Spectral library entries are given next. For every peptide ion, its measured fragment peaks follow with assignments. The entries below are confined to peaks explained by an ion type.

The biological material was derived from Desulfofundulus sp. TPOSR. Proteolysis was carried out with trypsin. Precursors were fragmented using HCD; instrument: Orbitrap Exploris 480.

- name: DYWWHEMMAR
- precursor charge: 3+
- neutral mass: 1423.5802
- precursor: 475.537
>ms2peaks
110.072: 12 = immonium H
136.076: 26 = immonium Y
159.093: 44 = immonium W
175.121: 5 = y1
251.104: 100 = a2
267.110: 5 = int(HE)
324.147: 10 = int(WH)
377.200: 9 = y3
387.674: 43 = y6^2+
472.203: 22 = y7-NH3^2+
480.714: 21 = y7^2+
508.241: 22 = y4
510.225: 5 = int(WWH)
565.242: 11 = y8-NH3^2+
573.758: 13 = y8^2+
637.282: 45 = y5
774.341: 59 = y6
960.417: 8 = y7
Confidence: near certain, 99%

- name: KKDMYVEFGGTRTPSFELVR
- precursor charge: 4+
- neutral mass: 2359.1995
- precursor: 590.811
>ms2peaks
102.056: 7 = immonium E
104.053: 3 = immonium M
120.081: 34 = immonium F
129.103: 6 = b2^2+
136.076: 17 = immonium Y
175.120: 8 = y1
201.124: 4 = int(VE-CO)
205.097: 1 = int(FG)
229.119: 4 = int(VE)
257.162: 1 = y2-NH3
257.198: 2 = b2
274.189: 3 = y2
383.204: 2 = b6^2+
387.273: 7 = y3
410.141: 2 = int(DMY)
447.726: 3 = b7^2+
489.599: 2 = y13^3+
489.931: 2 = y13^3+ isotope
490.264: 2 = y13^3+ 2nd isotope
503.267: 3 = b4
516.316: 6 = y4
521.262: 1 = b8^2+
552.814: 1 = y9^2+
622.845: 1 = y11-H2O^2+
631.850: 22 = y11^2+
648.324: 2 = b5-H2O
649.308: 2 = b5-NH3
651.357: 5 = y12-H2O^2+
651.851: 3 = y12-NH3^2+
660.360: 100 = y12^2+
663.384: 3 = y5
666.331: 14 = b5
724.893: 2 = y13-H2O^2+
725.382: 4 = y13-NH3^2+
733.895: 83 = y13^2+
748.375: 2 = b6-NH3
750.415: 3 = y6
765.403: 11 = b6
789.412: 15 = y14-H2O^2+
798.417: 48 = y14^2+
830.443: 1 = y7-NH3
847.474: 7 = y7
847.948: 5 = y15^2+
849.431: 3 = b15^2+
894.443: 10 = b7
948.522: 2 = y8
1080.521: 2 = b9-H2O
Confidence: near certain, 99%

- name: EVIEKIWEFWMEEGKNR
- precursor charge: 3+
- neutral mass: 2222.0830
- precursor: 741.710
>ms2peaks
102.056: 12 = a1
104.053: 13 = immonium M
120.081: 44 = immonium F
159.093: 100 = immonium W
201.125: 62 = a2
229.120: 42 = b2
240.136: 17 = int(EK-H2O)
258.146: 10 = int(EK)
289.167: 12 = y2
371.231: 14 = int(IEK)
432.208: 31 = y7^2+
474.283: 33 = y4
516.738: 9 = y8-NH3^2+
525.253: 20 = y8^2+
598.783: 15 = y9^2+
603.325: 54 = y5
663.309: 9 = y10^2+
712.420: 13 = b6
714.357: 11 = y6-H2O
732.366: 94 = y6
735.701: 14 = precursor-H2O^3+
736.036: 33 = precursor-NH3^3+
756.342: 13 = y11^2+
863.413: 88 = y7
876.928: 20 = y13^2+
941.456: 33 = y14^2+
997.988: 21 = y15^2+
1009.537: 15 = b8-H2O
1027.529: 15 = b8
1049.497: 45 = y8
1174.619: 14 = b9
1196.564: 25 = y9
1511.677: 19 = y11
Confidence: near certain, 99%